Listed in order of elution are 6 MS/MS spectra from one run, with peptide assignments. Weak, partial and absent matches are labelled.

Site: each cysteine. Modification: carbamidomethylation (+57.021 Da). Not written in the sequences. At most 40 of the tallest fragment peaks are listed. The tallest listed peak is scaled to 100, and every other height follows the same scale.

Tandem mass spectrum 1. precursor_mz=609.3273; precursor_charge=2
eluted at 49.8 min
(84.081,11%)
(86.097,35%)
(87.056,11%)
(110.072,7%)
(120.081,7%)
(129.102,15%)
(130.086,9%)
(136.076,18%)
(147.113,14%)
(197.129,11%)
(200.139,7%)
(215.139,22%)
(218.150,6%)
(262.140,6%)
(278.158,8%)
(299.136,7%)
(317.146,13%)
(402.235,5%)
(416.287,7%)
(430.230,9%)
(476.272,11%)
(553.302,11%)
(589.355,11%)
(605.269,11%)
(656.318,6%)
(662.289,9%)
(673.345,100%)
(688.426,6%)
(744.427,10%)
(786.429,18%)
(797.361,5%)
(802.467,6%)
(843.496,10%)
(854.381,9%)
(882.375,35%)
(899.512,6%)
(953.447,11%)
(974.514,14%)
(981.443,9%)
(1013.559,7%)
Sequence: no peptide assigned
Part of the spectrum fits: TTNLLPAICGR, 2+, precursor 608.33. Ions: b(3) 317.146, b(4) 430.230, y(6) 673.345, y(7) 786.429, y(8) 899.512, y(9) 1013.559

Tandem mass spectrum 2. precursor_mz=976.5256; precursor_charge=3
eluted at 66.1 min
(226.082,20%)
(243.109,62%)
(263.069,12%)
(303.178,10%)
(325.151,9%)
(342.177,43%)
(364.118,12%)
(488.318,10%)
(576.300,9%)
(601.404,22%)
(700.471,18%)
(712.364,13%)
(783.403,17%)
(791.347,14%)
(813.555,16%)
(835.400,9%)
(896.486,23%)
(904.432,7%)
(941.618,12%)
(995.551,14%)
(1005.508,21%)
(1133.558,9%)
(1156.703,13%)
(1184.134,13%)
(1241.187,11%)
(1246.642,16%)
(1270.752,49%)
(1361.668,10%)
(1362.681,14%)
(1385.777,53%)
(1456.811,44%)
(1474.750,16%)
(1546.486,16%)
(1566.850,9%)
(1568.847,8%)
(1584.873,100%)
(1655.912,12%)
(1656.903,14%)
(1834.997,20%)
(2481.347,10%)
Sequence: unknown
Part of the spectrum fits: M[Oxidation]DTLLDIQGLQMSVNEK, 2+, precursor 975.98. Ions: b(2) 263.069, b(3) 364.118, y(5) 576.300, y(7) 835.400, y(9) 1005.508, y(10) 1133.558, y(11) 1246.642, y(12) 1361.668, y(13) 1474.750

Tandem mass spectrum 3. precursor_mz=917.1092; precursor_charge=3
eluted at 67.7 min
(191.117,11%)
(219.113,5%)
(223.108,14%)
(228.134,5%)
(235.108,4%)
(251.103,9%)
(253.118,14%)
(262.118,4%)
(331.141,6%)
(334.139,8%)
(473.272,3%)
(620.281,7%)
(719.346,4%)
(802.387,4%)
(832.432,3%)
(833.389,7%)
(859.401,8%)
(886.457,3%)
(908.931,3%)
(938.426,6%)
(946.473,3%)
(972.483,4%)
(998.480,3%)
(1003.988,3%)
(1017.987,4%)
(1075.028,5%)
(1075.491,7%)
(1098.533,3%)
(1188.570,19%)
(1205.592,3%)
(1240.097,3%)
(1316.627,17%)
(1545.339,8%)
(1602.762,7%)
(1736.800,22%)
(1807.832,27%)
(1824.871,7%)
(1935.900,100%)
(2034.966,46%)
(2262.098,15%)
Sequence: no peptide assigned

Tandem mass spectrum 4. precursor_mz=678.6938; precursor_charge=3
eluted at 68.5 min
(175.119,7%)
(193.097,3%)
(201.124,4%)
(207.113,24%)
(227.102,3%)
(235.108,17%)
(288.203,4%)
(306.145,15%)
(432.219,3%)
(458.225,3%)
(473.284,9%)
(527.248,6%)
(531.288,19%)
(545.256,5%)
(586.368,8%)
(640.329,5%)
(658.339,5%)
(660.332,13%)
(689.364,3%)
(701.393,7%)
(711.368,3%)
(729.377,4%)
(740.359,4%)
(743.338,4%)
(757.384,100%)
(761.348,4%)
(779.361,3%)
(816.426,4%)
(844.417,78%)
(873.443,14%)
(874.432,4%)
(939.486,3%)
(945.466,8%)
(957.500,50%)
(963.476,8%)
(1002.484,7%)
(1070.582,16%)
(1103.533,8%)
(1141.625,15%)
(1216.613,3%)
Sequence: no confident match
Part of the spectrum fits: SFALSGESLAILSPEVQER, 3+, precursor 678.36. Ions: y(1) 175.119, b(2) 235.108, b(3) 306.145, y(3) 432.219, y(4) 531.288, y(5) 660.332, y(6) 757.384, b(8) 779.361, y(7) 844.417, y(8) 957.500, b(10) 963.476, y(9) 1070.582, y(10) 1141.625

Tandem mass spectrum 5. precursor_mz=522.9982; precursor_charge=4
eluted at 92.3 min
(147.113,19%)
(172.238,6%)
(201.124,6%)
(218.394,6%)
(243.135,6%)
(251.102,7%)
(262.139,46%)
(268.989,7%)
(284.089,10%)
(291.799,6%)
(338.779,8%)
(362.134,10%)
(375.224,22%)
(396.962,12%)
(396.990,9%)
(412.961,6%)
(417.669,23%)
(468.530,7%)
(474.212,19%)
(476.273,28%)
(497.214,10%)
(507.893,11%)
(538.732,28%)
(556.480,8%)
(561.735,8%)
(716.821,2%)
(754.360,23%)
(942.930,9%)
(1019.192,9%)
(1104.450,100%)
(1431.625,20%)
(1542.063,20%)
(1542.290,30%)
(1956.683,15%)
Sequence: unknown

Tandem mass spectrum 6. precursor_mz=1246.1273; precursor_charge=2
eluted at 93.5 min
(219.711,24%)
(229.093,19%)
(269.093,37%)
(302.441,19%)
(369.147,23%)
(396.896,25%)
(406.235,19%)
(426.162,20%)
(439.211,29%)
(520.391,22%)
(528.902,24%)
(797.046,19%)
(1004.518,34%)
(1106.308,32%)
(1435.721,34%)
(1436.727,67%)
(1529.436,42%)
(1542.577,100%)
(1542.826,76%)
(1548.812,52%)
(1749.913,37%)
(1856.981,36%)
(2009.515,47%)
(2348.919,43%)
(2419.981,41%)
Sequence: no confident match

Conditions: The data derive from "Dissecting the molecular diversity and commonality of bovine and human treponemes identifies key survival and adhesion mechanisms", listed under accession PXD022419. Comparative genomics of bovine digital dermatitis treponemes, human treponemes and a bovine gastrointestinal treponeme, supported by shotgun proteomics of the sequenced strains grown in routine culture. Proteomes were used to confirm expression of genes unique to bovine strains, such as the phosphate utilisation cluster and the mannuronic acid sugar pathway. Experimental condition: organism: Treponema phagedenis; material: cell pellet. Digestion was done with trypsin. Instrument for these spectra: Q Exactive.